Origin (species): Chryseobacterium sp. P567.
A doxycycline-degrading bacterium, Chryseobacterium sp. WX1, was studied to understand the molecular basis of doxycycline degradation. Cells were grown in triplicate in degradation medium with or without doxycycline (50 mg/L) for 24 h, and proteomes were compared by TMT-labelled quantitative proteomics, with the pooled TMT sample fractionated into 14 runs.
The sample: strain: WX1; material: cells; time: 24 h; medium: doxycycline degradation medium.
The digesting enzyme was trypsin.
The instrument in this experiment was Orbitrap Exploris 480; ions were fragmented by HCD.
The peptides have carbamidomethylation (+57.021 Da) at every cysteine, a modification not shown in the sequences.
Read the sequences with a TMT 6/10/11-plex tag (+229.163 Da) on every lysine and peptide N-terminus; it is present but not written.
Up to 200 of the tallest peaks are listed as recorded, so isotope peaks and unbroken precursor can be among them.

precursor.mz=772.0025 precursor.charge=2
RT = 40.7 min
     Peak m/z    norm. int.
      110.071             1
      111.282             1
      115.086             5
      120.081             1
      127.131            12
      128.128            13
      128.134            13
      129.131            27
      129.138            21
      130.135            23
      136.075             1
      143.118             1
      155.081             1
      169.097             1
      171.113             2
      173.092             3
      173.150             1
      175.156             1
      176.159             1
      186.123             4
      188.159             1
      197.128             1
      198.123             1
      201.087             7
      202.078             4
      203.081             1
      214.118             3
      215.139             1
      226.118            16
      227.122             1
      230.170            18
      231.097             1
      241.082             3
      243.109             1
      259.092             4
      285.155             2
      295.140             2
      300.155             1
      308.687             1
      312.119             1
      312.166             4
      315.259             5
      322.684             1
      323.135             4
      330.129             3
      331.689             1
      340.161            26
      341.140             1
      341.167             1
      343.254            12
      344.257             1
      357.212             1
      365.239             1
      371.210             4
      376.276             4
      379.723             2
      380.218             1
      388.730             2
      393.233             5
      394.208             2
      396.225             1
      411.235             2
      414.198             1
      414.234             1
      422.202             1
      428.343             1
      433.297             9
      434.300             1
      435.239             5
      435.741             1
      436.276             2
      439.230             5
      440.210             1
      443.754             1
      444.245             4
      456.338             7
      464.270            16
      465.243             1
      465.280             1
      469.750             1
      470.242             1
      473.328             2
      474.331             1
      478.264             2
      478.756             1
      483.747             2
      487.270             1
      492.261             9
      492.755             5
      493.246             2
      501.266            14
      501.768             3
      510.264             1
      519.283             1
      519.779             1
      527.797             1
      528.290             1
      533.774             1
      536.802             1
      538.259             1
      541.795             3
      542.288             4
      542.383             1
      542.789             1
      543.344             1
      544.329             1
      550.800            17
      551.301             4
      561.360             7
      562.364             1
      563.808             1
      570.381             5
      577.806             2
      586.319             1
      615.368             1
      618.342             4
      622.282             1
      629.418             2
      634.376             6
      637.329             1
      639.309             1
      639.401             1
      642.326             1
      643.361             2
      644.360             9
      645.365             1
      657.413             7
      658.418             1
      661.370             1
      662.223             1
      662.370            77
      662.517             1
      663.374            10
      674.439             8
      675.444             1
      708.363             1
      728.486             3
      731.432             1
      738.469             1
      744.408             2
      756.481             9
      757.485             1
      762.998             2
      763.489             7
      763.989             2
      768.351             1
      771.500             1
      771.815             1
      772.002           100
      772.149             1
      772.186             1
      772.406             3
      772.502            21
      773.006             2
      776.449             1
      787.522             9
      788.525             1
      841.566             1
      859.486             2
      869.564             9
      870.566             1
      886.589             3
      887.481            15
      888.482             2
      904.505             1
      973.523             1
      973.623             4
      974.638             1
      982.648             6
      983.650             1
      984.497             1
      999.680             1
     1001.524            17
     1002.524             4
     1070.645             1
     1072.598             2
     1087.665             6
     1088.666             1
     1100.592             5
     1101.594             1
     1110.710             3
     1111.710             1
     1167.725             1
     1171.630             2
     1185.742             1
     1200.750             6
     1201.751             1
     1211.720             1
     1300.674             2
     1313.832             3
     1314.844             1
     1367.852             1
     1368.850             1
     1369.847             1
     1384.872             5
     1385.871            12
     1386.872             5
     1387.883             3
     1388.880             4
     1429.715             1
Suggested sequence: LLNSVLLQGK
Confidence: 0.99
Next best: -
Chemical formula: C65[13C]8H129N15[15N]2O18; Monoisotopic mass: 1541.9911 Da; Precursor error: -0.4 ppm; Explained intensity: 43%; Stretches of unproven order: none
Peaks accounted for:
ion	m/z
y1	376.276
y2	433.297
y3	561.360
y4	674.439
y5	787.522
y6	886.589
y7	973.623
y8	1087.665
y9	1200.750
b1	343.254
b2	456.338
b3	570.381
b4	657.413
b5	756.481
b6	869.564
b7	982.648
b8	1110.710
b9	1167.725
y3-H2O	543.344
y8-NH3	1070.645
b4-H2O	639.401
b5-H2O	738.469
a1	315.259
a2	428.343
a3	542.383
a4	629.418
a5	728.486
a6	841.566
prec-H2O++	762.998
prec-NH3++	763.489
prec++	772.002
int(LNSV)	414.234
intact tag	230.170
reporter ion	127.131
reporter ion	128.128
reporter ion	128.134
reporter ion	129.131
reporter ion	129.138
reporter ion	130.135
b1 isotope	344.257
y2 isotope	434.300
y3 isotope	562.364
b4 isotope	658.418
y4 isotope	675.444
b5 isotope	757.485
prec-NH3++ isotope	763.989
y5 isotope	788.525
b6 isotope	870.566
b7 isotope	983.650
y8 isotope	1088.666
b8 isotope	1111.710
y9 isotope	1201.751